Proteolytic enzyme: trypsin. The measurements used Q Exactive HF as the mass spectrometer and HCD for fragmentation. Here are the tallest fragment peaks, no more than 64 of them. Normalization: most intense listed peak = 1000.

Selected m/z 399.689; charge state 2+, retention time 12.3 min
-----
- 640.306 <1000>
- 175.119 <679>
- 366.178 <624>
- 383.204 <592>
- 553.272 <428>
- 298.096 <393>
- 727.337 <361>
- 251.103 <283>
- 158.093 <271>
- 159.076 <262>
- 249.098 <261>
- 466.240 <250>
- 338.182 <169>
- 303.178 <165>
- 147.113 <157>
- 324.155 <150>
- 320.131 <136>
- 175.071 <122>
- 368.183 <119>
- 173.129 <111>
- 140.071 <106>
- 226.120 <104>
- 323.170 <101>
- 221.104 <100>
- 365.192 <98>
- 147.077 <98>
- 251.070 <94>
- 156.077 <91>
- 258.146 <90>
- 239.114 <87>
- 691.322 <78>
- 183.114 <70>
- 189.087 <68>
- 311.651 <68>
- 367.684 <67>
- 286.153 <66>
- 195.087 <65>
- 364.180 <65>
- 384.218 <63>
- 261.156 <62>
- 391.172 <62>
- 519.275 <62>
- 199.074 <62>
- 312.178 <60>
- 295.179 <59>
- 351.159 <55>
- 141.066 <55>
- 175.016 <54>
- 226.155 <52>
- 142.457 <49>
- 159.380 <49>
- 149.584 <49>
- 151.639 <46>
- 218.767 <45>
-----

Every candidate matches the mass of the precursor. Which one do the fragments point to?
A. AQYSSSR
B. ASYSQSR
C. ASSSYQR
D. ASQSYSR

Answer C: ASSSYQR. Matches among the b and y ions: 2 for A, 4 for B, 7 for C and 4 for D.

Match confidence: high, 99%
Matched peaks: {"y1": 175.119, "y2": 303.178, "y3": 466.240, "y4": 553.272, "y5": 640.306, "y6": 727.337, "b2": 159.076, "y1-17": 158.093, "y2-17": 286.153, "y5-18(2+)": 311.651, "b2-18": 141.066, "prec-17(2+)": 391.172, "int SS-28": 147.077, "int SS": 175.071, "int SY": 251.103}